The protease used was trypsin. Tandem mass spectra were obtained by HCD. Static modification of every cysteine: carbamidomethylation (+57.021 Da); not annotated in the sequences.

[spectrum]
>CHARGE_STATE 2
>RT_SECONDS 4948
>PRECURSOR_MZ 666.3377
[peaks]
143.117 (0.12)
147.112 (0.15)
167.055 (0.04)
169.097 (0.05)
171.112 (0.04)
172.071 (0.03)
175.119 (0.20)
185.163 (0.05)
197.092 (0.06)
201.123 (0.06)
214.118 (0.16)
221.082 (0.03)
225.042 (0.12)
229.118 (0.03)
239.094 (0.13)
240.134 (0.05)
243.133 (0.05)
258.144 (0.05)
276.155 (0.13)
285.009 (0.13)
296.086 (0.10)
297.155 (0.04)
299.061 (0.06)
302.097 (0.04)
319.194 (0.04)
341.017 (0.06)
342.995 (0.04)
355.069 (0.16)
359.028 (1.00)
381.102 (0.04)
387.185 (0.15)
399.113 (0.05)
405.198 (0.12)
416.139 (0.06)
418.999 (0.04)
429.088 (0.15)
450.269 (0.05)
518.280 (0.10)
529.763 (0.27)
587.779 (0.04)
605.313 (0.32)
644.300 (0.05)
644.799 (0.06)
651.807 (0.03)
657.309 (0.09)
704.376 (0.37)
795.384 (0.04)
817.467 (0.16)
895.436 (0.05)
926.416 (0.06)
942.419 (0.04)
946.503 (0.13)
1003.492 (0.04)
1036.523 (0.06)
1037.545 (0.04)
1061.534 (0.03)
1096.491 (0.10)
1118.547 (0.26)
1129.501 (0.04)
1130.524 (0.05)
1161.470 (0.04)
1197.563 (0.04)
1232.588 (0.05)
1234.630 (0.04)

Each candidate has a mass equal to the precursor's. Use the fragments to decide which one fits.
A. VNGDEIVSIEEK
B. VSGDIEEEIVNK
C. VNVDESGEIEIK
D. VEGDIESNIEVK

Selected: A, VNGDEIVSIEEK. b and y ion matches: 12 for A, 2 for B, 5 for C and 3 for D.

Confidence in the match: 99%
Peak labels: 147.11 y1, 276.16 y2, 405.20 y3, 518.28 y4, 605.31 y5, 704.38 y6, 817.47 y7, 946.50 y8, 1061.53 y9, 1118.55 y10, 1232.59 y11, 214.12 b2, 258.14 y2-H2O, 387.19 y3-H2O, 197.09 b2-NH3, 302.10 int GDE, 416.14 int NGDE